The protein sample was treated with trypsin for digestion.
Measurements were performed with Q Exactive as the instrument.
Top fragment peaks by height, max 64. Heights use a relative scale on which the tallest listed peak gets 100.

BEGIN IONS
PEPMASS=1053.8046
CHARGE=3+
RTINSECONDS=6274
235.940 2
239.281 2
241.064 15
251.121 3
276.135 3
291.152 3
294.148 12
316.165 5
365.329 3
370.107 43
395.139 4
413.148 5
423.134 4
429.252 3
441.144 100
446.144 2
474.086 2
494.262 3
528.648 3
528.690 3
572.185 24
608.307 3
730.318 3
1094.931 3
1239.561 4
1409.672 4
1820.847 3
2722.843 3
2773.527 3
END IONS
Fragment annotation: b2 at 241.064; internal FQ at 276.135; y2 at 294.148; internal PAF at 316.165; b3 at 370.107; a4 at 413.148; b4-H2O at 423.134; internal PAFL at 429.252; b4 at 441.144; y4 at 494.262; b5 at 572.185; y5 at 608.307; y10 at 1239.561; y12 at 1409.672; y17-CH4SO at 1820.847
Best match: C[Pyro-carbamidomethyl]PEAMFQPAFLGMESAGIHETTYNSIM[Oxidation]K
P(correct): 0.40
Also possible: another sequence or form (0.60)